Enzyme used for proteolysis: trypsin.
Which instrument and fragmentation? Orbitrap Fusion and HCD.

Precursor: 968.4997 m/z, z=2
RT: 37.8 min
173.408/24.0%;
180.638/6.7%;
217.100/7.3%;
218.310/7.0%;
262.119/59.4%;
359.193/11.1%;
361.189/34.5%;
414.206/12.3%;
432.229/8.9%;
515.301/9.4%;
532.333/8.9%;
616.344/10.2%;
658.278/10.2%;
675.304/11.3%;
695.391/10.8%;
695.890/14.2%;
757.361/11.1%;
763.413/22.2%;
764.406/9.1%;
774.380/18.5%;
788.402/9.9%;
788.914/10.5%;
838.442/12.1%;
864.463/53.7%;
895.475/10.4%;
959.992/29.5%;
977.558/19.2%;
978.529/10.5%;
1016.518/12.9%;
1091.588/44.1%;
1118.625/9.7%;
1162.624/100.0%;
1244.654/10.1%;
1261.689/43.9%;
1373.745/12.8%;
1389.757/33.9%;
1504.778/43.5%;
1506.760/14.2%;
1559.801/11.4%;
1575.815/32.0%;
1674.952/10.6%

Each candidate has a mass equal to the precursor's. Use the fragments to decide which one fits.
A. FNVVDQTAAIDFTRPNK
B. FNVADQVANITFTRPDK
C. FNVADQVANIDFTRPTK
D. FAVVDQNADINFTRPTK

Choice B (FNVADQVANITFTRPDK).

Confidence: high, 99%
Fragment matches: 1162.624 (y10), 262.119 (b2), 864.463 (y7), 1091.588 (y9), 1261.689 (y11), 1504.778 (y13), 361.189 (b3), 1389.757 (y12), 1575.815 (y14), 959.992 (precursor-NH3^2), 763.413 (y6), 977.558 (y8), 774.380 (b7), 695.890 (y12^2 13C), 1559.801 (b14-H2O), 675.304 (b6), 359.193 (y3), 757.361 (b7-NH3), 695.391 (y12^2), 616.344 (y5), 658.278 (b6-NH3), 1244.654 (y11-NH3), 788.402 (y14^2), 515.301 (y4), 432.229 (b4)